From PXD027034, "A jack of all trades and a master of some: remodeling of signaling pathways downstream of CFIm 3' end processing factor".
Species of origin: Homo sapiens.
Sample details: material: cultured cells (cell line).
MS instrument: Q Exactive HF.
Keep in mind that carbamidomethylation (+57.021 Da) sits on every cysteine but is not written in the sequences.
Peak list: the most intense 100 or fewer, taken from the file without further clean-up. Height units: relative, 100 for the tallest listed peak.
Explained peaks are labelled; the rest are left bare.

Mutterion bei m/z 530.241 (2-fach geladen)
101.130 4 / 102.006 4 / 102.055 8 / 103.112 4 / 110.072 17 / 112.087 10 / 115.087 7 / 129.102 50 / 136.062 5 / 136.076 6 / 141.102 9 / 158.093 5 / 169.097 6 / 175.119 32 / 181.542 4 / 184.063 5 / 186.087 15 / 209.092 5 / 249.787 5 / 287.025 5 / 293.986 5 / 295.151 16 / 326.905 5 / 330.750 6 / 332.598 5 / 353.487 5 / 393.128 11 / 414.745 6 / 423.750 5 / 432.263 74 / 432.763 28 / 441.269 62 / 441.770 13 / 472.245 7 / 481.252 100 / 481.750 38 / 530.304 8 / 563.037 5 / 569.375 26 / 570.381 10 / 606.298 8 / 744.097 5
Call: unidentified
Precursor neutral mass: 1058.467 Da